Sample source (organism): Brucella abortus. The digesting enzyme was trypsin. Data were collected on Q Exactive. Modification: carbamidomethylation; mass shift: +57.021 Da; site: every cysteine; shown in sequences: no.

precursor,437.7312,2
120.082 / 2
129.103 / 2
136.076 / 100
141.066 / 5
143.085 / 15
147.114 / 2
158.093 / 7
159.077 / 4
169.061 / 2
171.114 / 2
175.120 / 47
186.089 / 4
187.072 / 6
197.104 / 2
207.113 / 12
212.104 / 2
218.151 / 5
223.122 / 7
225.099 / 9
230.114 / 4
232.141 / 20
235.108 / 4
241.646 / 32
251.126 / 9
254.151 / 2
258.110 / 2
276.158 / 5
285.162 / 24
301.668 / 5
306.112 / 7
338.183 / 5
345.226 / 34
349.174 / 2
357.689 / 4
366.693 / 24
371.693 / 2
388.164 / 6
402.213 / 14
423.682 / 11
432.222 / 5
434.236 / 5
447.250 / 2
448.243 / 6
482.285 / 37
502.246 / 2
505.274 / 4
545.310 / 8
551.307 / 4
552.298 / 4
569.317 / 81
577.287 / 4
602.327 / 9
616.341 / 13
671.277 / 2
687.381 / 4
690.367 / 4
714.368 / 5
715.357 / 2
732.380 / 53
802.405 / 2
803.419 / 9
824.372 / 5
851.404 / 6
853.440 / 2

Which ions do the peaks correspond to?
y1 175.120 | y2 232.141 | y3 345.226 | y4 482.285 | y4²⁺ 241.646 | y5 569.317 | y5²⁺ 285.162 | y6 732.380 | y6²⁺ 366.693 | y7 803.419 | y7²⁺ 402.213 | y1-NH3 158.093 | y5-H2O 551.307 | y5-H2O²⁺ 276.158 | y6-H2O 714.368 | y6-NH3 715.357 | y6-H2O²⁺ 357.689 | IG internal 171.114 | SH-CO internal 197.104 | AY-CO internal 207.113 | SH internal 225.099 | AY internal 235.108 | SHI internal 338.183 | YSH internal 388.164 | imm. Y 136.076

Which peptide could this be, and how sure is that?
* AAYSHIGR (secure)